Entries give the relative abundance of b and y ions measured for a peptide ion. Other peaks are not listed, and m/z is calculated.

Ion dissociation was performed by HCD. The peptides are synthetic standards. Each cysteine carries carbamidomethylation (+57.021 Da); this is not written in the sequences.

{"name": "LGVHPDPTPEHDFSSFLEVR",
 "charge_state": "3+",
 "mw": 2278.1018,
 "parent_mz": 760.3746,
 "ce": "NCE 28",
 "msms": [[175.119,0.158,"y1"],[274.187,0.368,"y2"],[407.240,0.790,"b4"],[590.791,0.263,"b11++"],[618.804,0.421,"y10++"],[619.320,0.842,"b6"],[648.304,0.579,"b12++"],[721.839,0.158,"b13++"],[731.852,0.631,"y12++"],[750.414,0.211,"y6"],[817.420,0.211,"b8"],[830.902,1.000,"y14++"],[837.446,0.368,"y7"],[936.942,1.000,"y16++"],[984.515,0.474,"y8"],[1003.468,0.158,"b18++"],[1043.516,0.421,"b10"],[1099.542,0.421,"y9"],[1236.601,0.053,"y10"]]}

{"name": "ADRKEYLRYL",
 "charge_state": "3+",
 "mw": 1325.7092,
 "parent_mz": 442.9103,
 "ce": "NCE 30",
 "msms": [[132.102,0.102,"y1"],[187.071,0.082,"b2"],[236.137,0.061,"b4++"],[295.165,0.082,"y2"],[300.659,0.490,"b5++"],[364.211,0.082,"y5++"],[382.190,0.204,"b6++"],[438.732,0.143,"b7++"],[451.266,0.612,"y3"],[471.267,0.347,"b4"],[492.779,0.041,"y7++"],[516.783,0.245,"b8++"],[564.350,1.000,"y4"],[570.830,0.245,"y8++"],[598.315,0.061,"b9++"],[600.310,0.245,"b5"],[628.343,0.796,"y9++"],[727.414,0.775,"y5"],[763.373,0.041,"b6"],[856.456,0.143,"y6"],[984.551,0.020,"y7"]]}

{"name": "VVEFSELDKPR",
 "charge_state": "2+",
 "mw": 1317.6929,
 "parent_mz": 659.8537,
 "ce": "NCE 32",
 "msms": [[175.119,0.330,"y1"],[199.144,0.890,"b2"],[272.172,0.330,"y2"],[328.187,0.450,"b3"],[400.267,0.580,"y3"],[422.730,0.120,"y7++"],[496.264,0.290,"y8++"],[515.294,0.550,"y4"],[524.271,0.040,"b9++"],[560.785,0.400,"y9++"],[610.320,0.340,"y10++"],[628.378,0.280,"y5"],[691.330,0.030,"b6"],[757.420,0.240,"y6"],[844.452,0.800,"y7"],[991.521,0.710,"y8"],[1047.536,0.040,"b9"],[1120.563,1.000,"y9"],[1219.632,0.060,"y10"]]}

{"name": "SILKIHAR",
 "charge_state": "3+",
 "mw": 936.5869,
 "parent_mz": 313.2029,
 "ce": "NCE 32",
 "msms": [[175.119,0.280,"y1"],[192.111,0.090,"y3++"],[201.123,0.030,"b2"],[246.156,0.190,"y2"],[248.653,0.040,"y4++"],[312.701,0.200,"y5++"],[369.243,0.070,"y6++"],[383.215,0.630,"y3"],[496.299,1.000,"y4"],[624.394,0.290,"y5"],[737.478,0.030,"y6"]]}

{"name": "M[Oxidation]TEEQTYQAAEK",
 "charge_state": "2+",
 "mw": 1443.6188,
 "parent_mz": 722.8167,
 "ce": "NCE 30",
 "msms": [[147.113,0.370,"y1"],[249.090,1.000,"b2"],[276.155,0.493,"y2"],[347.193,0.575,"y3"],[378.133,0.384,"b3"],[418.230,0.658,"y4"],[507.176,0.260,"b4"],[546.288,0.425,"y5"],[635.234,0.068,"b5"],[709.352,0.575,"y6"],[810.399,0.849,"y7"],[938.458,0.575,"y8"],[1067.500,0.808,"y9"],[1196.543,0.822,"y10"],[1297.591,0.110,"y11"]]}

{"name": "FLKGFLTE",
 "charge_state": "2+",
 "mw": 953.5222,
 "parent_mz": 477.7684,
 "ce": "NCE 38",
 "msms": [[148.060,1.000,"y1"],[249.108,0.570,"y2"],[261.160,0.120,"b2"],[362.192,0.030,"y3"],[389.255,0.030,"b3"],[446.276,0.420,"b4"],[593.345,0.220,"b5"],[694.377,0.140,"y6"],[706.429,0.120,"b6"],[807.476,0.020,"b7"]]}

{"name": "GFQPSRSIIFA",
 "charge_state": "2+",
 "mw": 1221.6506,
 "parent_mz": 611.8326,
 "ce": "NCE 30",
 "msms": [[205.097,0.170,"b2"],[237.123,0.620,"y2"],[333.156,0.090,"b3"],[350.207,0.030,"y3"],[437.233,0.070,"b8++"],[445.758,0.030,"y8++"],[493.775,0.050,"b9++"],[567.309,0.020,"b10++"],[583.322,0.090,"y10++"],[673.342,0.020,"b6"],[706.425,0.020,"y6"],[760.374,0.050,"b7"],[873.458,0.300,"b8"],[890.509,1.000,"y8"],[986.542,0.650,"b9"],[1018.568,0.080,"y9"]]}

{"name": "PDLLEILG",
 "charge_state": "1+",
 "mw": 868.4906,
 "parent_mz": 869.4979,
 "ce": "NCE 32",
 "msms": [[189.123,0.020,"y2"],[213.087,0.420,"b2"],[326.171,0.960,"b3"],[431.250,0.020,"y4"],[439.255,0.370,"b4"],[568.298,1.000,"b5"],[681.382,0.390,"b6"],[794.466,0.040,"b7"]]}

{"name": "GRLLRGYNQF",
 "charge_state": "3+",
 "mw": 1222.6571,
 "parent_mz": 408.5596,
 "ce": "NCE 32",
 "msms": [[166.086,0.290,"y1"],[214.130,0.060,"b2"],[298.703,0.130,"b5++"],[327.214,0.180,"b3"],[408.746,0.260,"b7++"],[440.298,0.040,"b4"],[465.767,1.000,"b8++"],[529.796,0.170,"b9++"]]}

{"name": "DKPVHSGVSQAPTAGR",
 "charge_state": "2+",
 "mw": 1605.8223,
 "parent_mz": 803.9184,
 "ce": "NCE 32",
 "msms": [[175.119,0.020,"y1"],[232.140,0.040,"y2"],[244.129,0.050,"b2"],[341.182,0.030,"b3"],[404.225,0.020,"y4"],[440.250,0.050,"b4"],[501.278,0.140,"y5"],[572.315,0.100,"y6"],[577.309,0.220,"b5"],[584.297,0.580,"y12++"],[633.831,0.050,"y13++"],[664.341,0.080,"b6"],[682.357,1.000,"y14++"],[700.374,0.050,"y7"],[746.405,0.410,"y15++"],[787.406,0.280,"y8"],[820.431,0.060,"b8"],[886.474,0.070,"y9"],[943.496,0.380,"y10"],[1030.528,0.700,"y11"],[1106.559,0.050,"b11"],[1167.587,0.540,"y12"],[1266.655,0.130,"y13"],[1363.708,0.140,"y14"]]}

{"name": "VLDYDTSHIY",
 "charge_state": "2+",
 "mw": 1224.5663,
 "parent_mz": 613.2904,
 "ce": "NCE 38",
 "msms": [[182.081,0.220,"y1"],[213.160,0.860,"b2"],[295.165,0.140,"y2"],[328.187,0.490,"b3"],[432.224,1.000,"y3"],[507.214,0.040,"y8++"],[519.256,0.270,"y4"],[620.304,0.310,"y5"],[735.331,0.280,"y6"],[898.394,0.250,"y7"],[1013.421,0.390,"y8"],[1126.505,0.110,"y9"]]}